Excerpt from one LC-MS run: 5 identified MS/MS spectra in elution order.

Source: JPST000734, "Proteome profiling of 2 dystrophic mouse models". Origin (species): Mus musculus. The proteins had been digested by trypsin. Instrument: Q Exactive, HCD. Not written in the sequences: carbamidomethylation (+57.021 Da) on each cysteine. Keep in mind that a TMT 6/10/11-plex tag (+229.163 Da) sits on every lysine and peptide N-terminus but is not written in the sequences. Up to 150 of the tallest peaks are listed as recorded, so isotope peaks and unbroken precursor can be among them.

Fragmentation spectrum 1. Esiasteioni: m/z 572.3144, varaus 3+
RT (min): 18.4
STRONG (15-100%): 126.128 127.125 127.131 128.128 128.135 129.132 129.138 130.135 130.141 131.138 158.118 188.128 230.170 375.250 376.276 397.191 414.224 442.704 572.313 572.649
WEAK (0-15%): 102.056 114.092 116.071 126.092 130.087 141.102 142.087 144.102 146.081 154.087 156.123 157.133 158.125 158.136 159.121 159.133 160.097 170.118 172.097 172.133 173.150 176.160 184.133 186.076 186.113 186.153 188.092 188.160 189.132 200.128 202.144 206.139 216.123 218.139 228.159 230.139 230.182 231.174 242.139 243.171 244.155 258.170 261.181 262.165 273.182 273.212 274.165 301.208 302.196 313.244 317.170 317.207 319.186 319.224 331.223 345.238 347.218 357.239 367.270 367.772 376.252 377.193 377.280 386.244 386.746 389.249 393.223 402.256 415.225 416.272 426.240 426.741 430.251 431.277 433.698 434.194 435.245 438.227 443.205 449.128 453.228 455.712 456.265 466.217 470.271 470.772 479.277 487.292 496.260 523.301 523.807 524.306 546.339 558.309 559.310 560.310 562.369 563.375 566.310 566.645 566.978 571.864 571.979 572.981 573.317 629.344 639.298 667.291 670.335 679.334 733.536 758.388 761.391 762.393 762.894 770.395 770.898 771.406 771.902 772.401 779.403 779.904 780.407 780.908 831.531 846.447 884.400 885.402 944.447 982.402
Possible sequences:
#1 AEQAEADKK + a calcium ion in place of two protons (+37.947 Da) (site open) (90%)
Identified fragments: 102.06 immonium E | 126.13 reporter | 127.13 reporter | 127.13 reporter | 128.13 reporter | 128.14 reporter | 129.13 reporter | 129.14 reporter | 130.14 reporter | 130.14 reporter | 131.14 reporter | 230.17 cleaved tag | 231.17 cleaved tag isotope | 273.21 a1 | 301.21 b1 | 367.27 y2 2+ | 367.77 y2 2+ isotope | 376.28 y1 | 377.28 y1 isotope | 402.26 a2 | 430.25 b2 | 435.25 y3-NH3 2+ | 470.27 y4-H2O 2+ | 470.77 y4-H2O 2+ isotope | 479.28 y4 2+ | 558.31 b3 | 559.31 b3 isotope | 566.31 p-H2O 3+ | 566.65 p-H2O 3+ isotope | 566.98 p-H2O 3+ 2nd isotope | 572.31 p 3+ | 572.65 p 3+ isotope | 572.98 p 3+ 2nd isotope | 573.32 p 3+ 3rd isotope | 629.34 b4 | 670.34 b8 2+ | 733.54 y2 | 758.39 b5 | 982.40 b7

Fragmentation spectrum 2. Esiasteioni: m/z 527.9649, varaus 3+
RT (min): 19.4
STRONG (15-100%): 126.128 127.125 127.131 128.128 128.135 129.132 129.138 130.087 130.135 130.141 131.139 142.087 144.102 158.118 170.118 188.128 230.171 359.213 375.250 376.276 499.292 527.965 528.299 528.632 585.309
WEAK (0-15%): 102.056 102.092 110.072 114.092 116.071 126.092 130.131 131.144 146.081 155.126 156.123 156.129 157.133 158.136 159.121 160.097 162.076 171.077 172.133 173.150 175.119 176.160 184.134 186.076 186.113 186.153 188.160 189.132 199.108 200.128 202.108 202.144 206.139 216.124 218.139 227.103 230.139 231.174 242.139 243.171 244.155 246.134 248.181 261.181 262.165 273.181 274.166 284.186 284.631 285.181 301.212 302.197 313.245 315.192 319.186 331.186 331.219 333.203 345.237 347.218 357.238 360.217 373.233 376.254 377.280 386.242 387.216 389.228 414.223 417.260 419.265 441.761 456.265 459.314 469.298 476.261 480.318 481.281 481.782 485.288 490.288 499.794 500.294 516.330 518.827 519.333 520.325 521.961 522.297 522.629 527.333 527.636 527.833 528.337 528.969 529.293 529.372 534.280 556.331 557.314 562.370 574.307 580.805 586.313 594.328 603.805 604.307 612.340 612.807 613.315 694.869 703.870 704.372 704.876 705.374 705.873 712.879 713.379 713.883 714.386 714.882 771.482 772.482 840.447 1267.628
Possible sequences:
#1 EPEPEKK, carrying a calcium ion in place of two protons (+37.947 Da) at an undetermined site (85%)
Identified fragments: 102.06 immonium E | 126.13 reporter | 127.13 reporter | 127.13 reporter | 128.13 reporter | 128.14 reporter | 129.13 reporter | 129.14 reporter | 130.13 reporter | 130.14 reporter | 130.14 reporter | 131.14 reporter | 131.14 reporter | 230.17 cleaved tag | 231.17 cleaved tag isotope | 331.22 a1 | 359.21 b1 | 360.22 b1 isotope | 376.28 y1 | 377.28 y1 isotope | 441.76 y3-H2O 2+ | 456.27 b2 | 490.29 y4-H2O 2+ | 499.29 y4 2+ | 499.79 y4 2+ isotope | 500.29 y4 2+ 2nd isotope | 521.96 p-H2O 3+ | 522.30 p-H2O 3+ isotope | 522.63 p-H2O 3+ 2nd isotope | 527.97 p 3+ | 528.30 p 3+ isotope | 528.63 p 3+ 2nd isotope | 528.97 p 3+ 3rd isotope | 557.31 a3 | 585.31 b3 | 586.31 b3 isotope | 603.81 b6 2+ | 604.31 b6 2+ isotope | 612.34 y6 2+

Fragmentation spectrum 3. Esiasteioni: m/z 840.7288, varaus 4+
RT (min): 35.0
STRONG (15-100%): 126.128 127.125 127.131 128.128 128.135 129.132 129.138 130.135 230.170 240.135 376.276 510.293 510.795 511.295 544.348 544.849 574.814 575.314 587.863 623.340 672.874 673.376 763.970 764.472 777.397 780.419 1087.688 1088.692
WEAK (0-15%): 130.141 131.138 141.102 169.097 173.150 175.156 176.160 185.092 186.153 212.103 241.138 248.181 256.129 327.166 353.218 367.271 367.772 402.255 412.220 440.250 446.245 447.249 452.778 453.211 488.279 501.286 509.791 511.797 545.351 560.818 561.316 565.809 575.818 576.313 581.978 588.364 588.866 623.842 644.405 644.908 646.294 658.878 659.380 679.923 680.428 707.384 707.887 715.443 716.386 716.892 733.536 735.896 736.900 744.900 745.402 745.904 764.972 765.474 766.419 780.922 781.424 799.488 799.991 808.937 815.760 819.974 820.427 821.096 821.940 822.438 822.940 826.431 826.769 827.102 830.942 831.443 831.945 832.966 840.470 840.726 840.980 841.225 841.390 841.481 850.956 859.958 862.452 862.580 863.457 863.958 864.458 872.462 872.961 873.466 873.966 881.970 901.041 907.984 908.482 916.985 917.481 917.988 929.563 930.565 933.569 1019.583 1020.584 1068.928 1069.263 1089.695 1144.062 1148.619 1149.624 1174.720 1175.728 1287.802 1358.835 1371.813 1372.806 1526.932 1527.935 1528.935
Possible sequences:
#1 TDKTDEPVSGATTAPAALSPQEKK selected as M+1 (99%)
Identified fragments: 126.13 reporter | 127.13 reporter | 127.13 reporter | 128.13 reporter | 128.14 reporter | 129.13 reporter | 129.14 reporter | 130.14 reporter | 130.14 reporter | 131.14 reporter | 141.10 internal AP-CO | 169.10 internal AP | 185.09 internal SP | 230.17 cleaved tag | 240.14 internal APA | 241.14 internal APA isotope | 353.22 internal PAAL | 367.27 y2 2+ | 367.77 y2 2+ isotope | 376.28 y1 | 402.26 b3 2+ | 412.22 internal PVSGA | 440.25 internal PAALS | 446.25 b2 | 447.25 b2 isotope | 452.78 b4 2+ | 501.29 b5-H2O 2+ | 510.29 b5 2+ | 510.80 b5 2+ isotope | 511.30 b5 2+ 2nd isotope | 511.80 b5 2+ 3rd isotope | 544.35 y5 2+ | 544.85 y5 2+ isotope | 545.35 y5 2+ 2nd isotope | 565.81 b6-H2O 2+ | 574.81 b6 2+ | 575.31 b6 2+ isotope | 575.82 b6 2+ 2nd isotope | 587.86 y6 2+ | 588.36 y6 2+ isotope | 588.87 y6 2+ 2nd isotope | 623.34 b7 2+ | 623.84 b7 2+ isotope | 644.41 y7 2+ | 644.91 y7 2+ isotope | 672.87 b8 2+ | 673.38 b8 2+ isotope | 679.92 y8 2+ | 680.43 y8 2+ isotope | 707.38 b9-H2O 2+ | 707.89 b9-H2O 2+ isotope | 715.44 y9 2+ | 716.39 b9 2+ | 716.89 b9 2+ isotope | 733.54 y2 | 735.90 b10-H2O 2+ | 744.90 b10 2+ | 745.40 b10 2+ isotope | 745.90 b10 2+ 2nd isotope | 763.97 y10 2+ | 764.47 y10 2+ isotope | 764.97 y10 2+ 2nd isotope | 765.47 y10 2+ 3rd isotope | 780.42 b11 2+ | 780.92 b11 2+ isotope | 781.42 b11 2+ 2nd isotope | 799.49 y11 2+ | 799.99 y11 2+ isotope | 821.94 b12-H2O 2+ | 822.44 b12-H2O 2+ isotope | 822.94 b12-H2O 2+ 2nd isotope | 830.94 b12 2+ | 831.44 b12 2+ isotope | 831.95 b12 2+ 2nd isotope | 862.58 y3 | 872.46 b13-H2O 2+ | 872.96 b13-H2O 2+ isotope | 873.47 b13-H2O 2+ 2nd isotope | 873.97 b13-H2O 2+ 3rd isotope | 907.98 b14-H2O 2+ | 908.48 b14-H2O 2+ isotope | 916.99 b14 2+ | 917.48 b14 2+ isotope | 917.99 b14 2+ 2nd isotope | 1019.58 b5 | 1020.58 b5 isotope | 1087.69 y5 | 1088.69 y5 isotope | 1089.70 y5 2nd isotope | 1148.62 b6 | 1149.62 b6 isotope | 1174.72 y6 | 1175.73 y6 isotope | 1287.80 y7 | 1358.84 y8 | 1526.93 y10 | 1527.94 y10 isotope | 1528.94 y10 2nd isotope

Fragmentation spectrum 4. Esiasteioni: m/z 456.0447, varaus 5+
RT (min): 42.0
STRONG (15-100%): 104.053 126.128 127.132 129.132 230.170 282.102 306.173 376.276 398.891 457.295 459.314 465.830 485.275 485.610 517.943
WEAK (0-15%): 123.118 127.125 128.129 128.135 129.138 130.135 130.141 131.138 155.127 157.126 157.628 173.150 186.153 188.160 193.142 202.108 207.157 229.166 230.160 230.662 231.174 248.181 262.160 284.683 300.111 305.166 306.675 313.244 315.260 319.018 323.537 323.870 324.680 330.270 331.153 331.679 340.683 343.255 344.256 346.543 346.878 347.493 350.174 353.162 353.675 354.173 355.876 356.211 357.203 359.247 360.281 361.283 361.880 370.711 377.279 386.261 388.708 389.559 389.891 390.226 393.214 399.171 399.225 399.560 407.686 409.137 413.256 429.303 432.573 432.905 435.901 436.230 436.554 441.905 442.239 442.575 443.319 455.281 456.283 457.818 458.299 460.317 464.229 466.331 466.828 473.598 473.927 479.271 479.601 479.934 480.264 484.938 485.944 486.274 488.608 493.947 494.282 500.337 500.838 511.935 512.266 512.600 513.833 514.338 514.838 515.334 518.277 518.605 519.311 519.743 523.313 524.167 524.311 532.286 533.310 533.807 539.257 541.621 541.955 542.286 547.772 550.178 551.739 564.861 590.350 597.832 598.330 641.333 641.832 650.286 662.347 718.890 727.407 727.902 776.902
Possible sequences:
#1 LNVKNEELDAMM[Oxidation]K plus a calcium ion in place of two protons (+37.947 Da), site not determined (90%)
Identified fragments: 104.05 immonium M | 126.13 reporter | 127.13 reporter | 127.13 reporter | 128.13 reporter | 128.14 reporter | 129.13 reporter | 129.14 reporter | 130.14 reporter | 130.14 reporter | 131.14 reporter | 230.16 y2-CH4SO 2+ | 230.17 cleaved tag | 230.66 y2-CH4SO 2+ isotope | 231.17 cleaved tag isotope | 262.16 y2 2+ | 315.26 a1 | 343.26 b1 | 344.26 b1 isotope | 359.25 y1-NH3 | 376.28 y1 | 377.28 y1 isotope | 429.30 a2 | 459.31 y2-CH4SO | 460.32 y2-CH4SO isotope | 514.34 b5 2+ | 514.84 b5 2+ isotope | 523.31 y2 | 524.31 y2 isotope | 590.35 y3-CH4SO | 597.83 b6 2+ | 598.33 b6 2+ isotope | 662.35 b7 2+ | 718.89 b8 2+

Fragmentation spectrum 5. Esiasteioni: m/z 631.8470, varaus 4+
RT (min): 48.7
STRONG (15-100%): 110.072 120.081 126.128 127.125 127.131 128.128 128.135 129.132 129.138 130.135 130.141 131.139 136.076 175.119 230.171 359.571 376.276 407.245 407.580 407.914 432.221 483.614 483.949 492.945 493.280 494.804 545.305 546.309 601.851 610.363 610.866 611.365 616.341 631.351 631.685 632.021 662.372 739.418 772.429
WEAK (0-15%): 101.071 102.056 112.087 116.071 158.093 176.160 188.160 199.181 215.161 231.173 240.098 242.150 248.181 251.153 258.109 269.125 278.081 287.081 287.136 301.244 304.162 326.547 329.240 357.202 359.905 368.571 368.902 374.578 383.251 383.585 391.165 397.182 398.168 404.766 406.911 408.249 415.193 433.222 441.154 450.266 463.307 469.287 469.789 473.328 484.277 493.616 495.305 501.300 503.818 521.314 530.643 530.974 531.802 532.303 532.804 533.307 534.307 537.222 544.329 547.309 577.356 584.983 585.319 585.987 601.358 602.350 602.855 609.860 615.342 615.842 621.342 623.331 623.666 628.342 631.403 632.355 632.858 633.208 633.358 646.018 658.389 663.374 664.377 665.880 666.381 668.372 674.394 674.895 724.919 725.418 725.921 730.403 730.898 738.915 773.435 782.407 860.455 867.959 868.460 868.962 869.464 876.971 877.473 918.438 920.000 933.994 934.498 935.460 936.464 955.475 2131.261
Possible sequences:
#1 RDFKVDQEIM[Dioxidation]NIIQER (90%)
Identified fragments: 101.07 immonium Q | 102.06 immonium E | 112.09 immonium R-NH3 | 120.08 immonium F | 126.13 reporter | 127.13 reporter | 127.13 reporter | 128.13 reporter | 128.14 reporter | 129.13 reporter | 129.14 reporter | 130.14 reporter | 130.14 reporter | 131.14 reporter | 158.09 y1-NH3 | 175.12 y1 | 230.17 cleaved tag | 231.17 cleaved tag isotope | 240.10 internal QE-H2O | 242.15 b2-H2O 2+ | 251.15 b2 2+ | 258.11 internal QE | 278.08 internal M[Dioxidation]N | 287.14 y2-NH3 | 304.16 y2 | 391.17 internal IM[Dioxidation]N | 407.25 b6 3+ | 407.58 b6 3+ isotope | 407.91 b6 3+ 2nd isotope | 408.25 b6 3+ 3rd isotope | 415.19 y3-NH3 | 432.22 y3 | 433.22 y3 isotope | 484.28 internal IIQE | 492.95 b8 3+ | 493.28 b8 3+ isotope | 493.62 b8 3+ 2nd isotope | 494.80 b4-NH3 2+ | 495.31 b4-NH3 2+ isotope | 501.30 b2 | 530.64 b9 3+ | 530.97 b9 3+ isotope | 545.31 y4 | 546.31 y4 isotope | 547.31 y4 2nd isotope | 584.98 b10 3+ | 585.32 b10 3+ isotope | 601.36 b6-H2O 2+ | 601.85 b6-NH3 2+ | 602.35 b6-NH3 2+ isotope | 602.86 b6-NH3 2+ 2nd isotope | 610.36 b6 2+ | 610.87 b6 2+ isotope | 611.37 b6 2+ 2nd isotope | 658.39 y5 | 665.88 b7-NH3 2+ | 666.38 b7-NH3 2+ isotope | 674.39 b7 2+ | 674.90 b7 2+ isotope | 730.40 b8-NH3 2+ | 730.90 b8-NH3 2+ isotope | 738.92 b8 2+ | 739.42 b8 2+ isotope | 772.43 y6 | 773.44 y6 isotope | 867.96 b10-H2O 2+ | 868.46 b10-NH3 2+ | 868.96 b10-NH3 2+ isotope | 869.46 b10-NH3 2+ 2nd isotope | 876.97 b10 2+ | 877.47 b10 2+ isotope | 918.44 y7-NH3 | 933.99 b11 2+ | 934.50 b11 2+ isotope | 935.46 y7 | 936.46 y7 isotope